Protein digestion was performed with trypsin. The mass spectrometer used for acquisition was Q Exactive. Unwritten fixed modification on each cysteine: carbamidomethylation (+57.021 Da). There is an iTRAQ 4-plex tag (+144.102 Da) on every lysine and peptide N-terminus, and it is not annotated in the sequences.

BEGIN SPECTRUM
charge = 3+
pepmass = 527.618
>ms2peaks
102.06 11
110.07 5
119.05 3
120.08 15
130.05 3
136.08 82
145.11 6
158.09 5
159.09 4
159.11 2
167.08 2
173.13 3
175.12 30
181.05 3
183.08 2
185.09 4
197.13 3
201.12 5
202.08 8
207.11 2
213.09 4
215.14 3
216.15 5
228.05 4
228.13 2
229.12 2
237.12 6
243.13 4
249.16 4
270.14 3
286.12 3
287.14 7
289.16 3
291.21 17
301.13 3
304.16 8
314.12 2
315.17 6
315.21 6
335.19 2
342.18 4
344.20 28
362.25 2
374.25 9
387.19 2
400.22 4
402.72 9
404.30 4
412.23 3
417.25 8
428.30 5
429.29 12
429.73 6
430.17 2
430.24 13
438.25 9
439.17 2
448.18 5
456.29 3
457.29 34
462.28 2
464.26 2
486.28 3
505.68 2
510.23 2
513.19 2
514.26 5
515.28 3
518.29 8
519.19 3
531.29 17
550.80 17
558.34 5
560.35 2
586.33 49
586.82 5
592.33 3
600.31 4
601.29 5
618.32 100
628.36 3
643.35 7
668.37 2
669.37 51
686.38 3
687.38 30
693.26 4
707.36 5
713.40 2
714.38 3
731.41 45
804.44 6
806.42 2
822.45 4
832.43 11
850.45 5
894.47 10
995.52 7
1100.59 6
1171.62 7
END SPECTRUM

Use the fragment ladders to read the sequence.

The precursor sits at m/z 527.618 with charge 3+, so the neutral mass is 1579.832 Da.

Beginning at water plus a proton (19.018), read the y ions from the C-terminus:
y1 175.12: +156.10 = R
y2 304.16: +129.04 = E
y3 417.25: +113.09 = L/I
y4 531.29: +114.04 = N
y5 618.32: +87.03 = S
y6 731.41: +113.09 = L/I
y7 894.47: +163.06 = Y
y8 995.52: +101.05 = T
Gap from the last y ion to MH+: 585.32 = a gap, left open

For the b series, read from the N-terminus and start from a proton (1.007):
b1 216.15: +215.14 = A with the terminal +144.10
b2 344.20: +128.05 = Q
b3 457.29: +113.09 = L/I
b4 586.33: +129.04 = E
b5 687.38: +101.05 = T
b6 850.45: +163.07 = Y

matched_peptide = AQLETYISNLER; calculated_mass = 1579.833 Da. Note that the steps do not separate L from I.

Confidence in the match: 99%
Peak identities: 102.06 immonium E, 136.08 immonium Y, 145.11 intact tag, 158.09 y1-NH3+, 173.13 internal IS-CO, 175.12 y1+, 201.12 internal IS, 202.08 internal SN, 215.14 internal LE-CO, 216.15 b1+, 228.13 internal NL, 243.13 internal LE, 287.14 y2-NH3+, 304.16 y2+, 315.17 internal ISN, 344.20 b2+, 400.22 y3-NH3+, 417.25 y3+, 429.29 a3+, 457.29 b3+, 514.26 y4-NH3+, 531.29 y4+, 558.34 a4+, 586.33 b4+, 600.31 y5-H2O+, 601.29 y5-NH3+, 618.32 y5+, 669.37 b5-H2O+, 687.38 b5+, 713.40 y6-H2O+, 714.38 y6-NH3+, 731.41 y6+, 822.45 a6+, 832.43 b6-H2O+, 850.45 b6+, 894.47 y7+, 995.52 y8+